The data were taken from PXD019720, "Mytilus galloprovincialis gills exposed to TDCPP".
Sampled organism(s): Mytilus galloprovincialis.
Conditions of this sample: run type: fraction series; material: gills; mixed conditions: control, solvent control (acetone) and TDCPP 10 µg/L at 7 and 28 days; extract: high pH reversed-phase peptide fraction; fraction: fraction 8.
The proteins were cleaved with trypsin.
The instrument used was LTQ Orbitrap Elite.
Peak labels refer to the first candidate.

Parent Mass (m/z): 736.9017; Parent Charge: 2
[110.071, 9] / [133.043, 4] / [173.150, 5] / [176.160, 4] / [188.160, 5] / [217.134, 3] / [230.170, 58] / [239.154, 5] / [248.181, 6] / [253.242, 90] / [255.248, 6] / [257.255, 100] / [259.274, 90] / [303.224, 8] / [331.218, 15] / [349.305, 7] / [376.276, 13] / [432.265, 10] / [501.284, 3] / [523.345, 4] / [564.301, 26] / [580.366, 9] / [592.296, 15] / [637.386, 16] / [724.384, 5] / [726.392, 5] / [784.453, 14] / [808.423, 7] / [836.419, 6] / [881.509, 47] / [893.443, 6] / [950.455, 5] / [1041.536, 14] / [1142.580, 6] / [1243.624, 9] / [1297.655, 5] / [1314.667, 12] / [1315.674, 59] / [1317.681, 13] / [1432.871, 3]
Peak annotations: y1 = 376.276; y2 = 523.345; y3 = 580.366; y4 = 637.386; y5 = 784.453; y6 = 881.509; y7 = 1041.536; y8 = 1142.580; b1 = 331.218; b2 = 432.265; b3 = 592.296; b5 = 836.419; b6 = 893.443; b7 = 950.455; a1 = 303.224; a3 = 564.301; a5 = 808.423; imm. C(cam) = 133.043; whole tag = 230.170
Proposed peptide: [TMT6plex]-TTC[Carbamidomethyl]PFGGFK[TMT6plex] - 0.99
PTMs: a TMT 6/10/11-plex tag on the N-terminus, carbamidomethylation on C3 and a TMT 6/10/11-plex tag on K9 | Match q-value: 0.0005 | Precursor neutral mass: 1471.789 Da